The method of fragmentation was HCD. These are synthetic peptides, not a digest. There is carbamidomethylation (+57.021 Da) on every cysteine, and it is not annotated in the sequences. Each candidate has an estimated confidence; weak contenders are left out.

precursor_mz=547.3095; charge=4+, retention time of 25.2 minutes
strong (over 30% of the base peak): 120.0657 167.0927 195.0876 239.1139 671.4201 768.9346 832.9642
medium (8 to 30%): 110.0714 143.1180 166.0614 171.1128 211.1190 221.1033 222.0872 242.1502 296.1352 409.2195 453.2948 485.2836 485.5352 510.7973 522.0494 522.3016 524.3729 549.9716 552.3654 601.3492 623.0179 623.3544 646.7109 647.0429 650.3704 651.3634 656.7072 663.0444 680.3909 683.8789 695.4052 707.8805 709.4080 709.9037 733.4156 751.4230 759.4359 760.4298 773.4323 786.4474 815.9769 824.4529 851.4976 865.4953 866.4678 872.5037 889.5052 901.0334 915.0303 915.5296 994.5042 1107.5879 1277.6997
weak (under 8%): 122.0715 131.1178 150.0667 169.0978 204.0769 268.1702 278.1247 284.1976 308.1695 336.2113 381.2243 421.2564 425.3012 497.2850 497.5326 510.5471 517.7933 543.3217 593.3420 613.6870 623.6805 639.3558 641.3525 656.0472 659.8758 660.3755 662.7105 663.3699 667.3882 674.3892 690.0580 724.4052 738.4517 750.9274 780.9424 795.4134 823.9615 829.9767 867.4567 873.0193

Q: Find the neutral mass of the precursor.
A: M = (m/z − 1.00728) × 4 = 2185.209 Da.

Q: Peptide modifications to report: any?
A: No modifications to list.

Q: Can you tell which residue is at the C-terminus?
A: T, threonine.

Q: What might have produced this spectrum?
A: THGLLQAVRPQAQDKRPAVT - secure, 99%

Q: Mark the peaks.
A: 110.07 (imm(H)) | 120.07 (y1) | 143.12 (int(GL-28)) | 167.09 (int(HG-28)) | 169.10 (int(PA)) | 171.11 (int(GL)) | 195.09 (int(HG)) | 211.12 (a2) | 221.10 (b2-18) | 239.11 (b2) | 242.15 (int(LQ)) | 278.12 (b3-18) | 284.20 (int(GLL)) | 296.14 (b3) | 308.17 (int(HGL)) | 336.21 (y6^2) | 381.22 (a4) | 409.22 (b4) | 421.26 (int(HGLL)) | 453.29 (int(KRPA)) | 497.29 (int(DKRP)) | 522.05 (y19^4) | 522.30 (b5) | 543.32 (y5) | 593.34 (y16^3) | 601.35 (b11^2) | 656.71 (b18^3) | 671.42 (y6) | 683.88 (y12^2) | 724.41 (y13-18^2) | 733.42 (y13^2) | 768.93 (y14^2) | 786.45 (y7) | 823.96 (y15-18^2) | 824.45 (y15-17^2) | 832.96 (y15^2) | 889.51 (y16^2)